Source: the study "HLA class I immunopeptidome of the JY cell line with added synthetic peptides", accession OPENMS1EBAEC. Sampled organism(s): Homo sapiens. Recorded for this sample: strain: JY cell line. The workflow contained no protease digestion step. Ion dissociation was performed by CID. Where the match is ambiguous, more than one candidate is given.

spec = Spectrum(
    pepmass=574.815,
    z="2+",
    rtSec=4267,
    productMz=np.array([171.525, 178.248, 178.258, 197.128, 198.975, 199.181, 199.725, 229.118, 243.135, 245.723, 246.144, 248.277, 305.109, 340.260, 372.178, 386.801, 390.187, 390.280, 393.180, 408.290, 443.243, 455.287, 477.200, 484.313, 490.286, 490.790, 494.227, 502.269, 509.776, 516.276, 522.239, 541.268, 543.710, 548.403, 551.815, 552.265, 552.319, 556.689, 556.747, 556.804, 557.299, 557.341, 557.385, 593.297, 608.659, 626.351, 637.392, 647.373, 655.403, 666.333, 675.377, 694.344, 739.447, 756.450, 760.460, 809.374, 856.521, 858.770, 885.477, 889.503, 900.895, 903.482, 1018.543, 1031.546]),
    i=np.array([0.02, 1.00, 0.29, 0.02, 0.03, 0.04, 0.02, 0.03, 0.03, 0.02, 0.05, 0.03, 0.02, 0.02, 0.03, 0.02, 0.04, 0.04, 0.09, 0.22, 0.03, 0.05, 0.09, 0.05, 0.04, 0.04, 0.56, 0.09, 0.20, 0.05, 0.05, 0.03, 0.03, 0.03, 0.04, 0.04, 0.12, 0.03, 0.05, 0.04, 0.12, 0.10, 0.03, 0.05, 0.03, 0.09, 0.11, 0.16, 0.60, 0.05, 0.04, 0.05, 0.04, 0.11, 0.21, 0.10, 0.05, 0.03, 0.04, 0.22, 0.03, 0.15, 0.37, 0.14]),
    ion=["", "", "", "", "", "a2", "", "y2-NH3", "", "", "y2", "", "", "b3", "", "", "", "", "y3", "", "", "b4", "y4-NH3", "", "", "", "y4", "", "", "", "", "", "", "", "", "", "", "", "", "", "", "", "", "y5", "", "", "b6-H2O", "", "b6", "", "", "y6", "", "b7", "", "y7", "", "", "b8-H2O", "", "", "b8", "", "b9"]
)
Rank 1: LLLDTVTM[+15.9949]QV
Match confidence: 0.99
Other possibilities: none close
Monoisotopic mass: 1147.6159 Da; Bonds covered: 7 of 9; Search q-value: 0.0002; Protein: Coatomer subunit gamma-1 (COPG1, Q9Y678); Precursor neutral mass: 1147.615 Da; Stretches of unproven order: none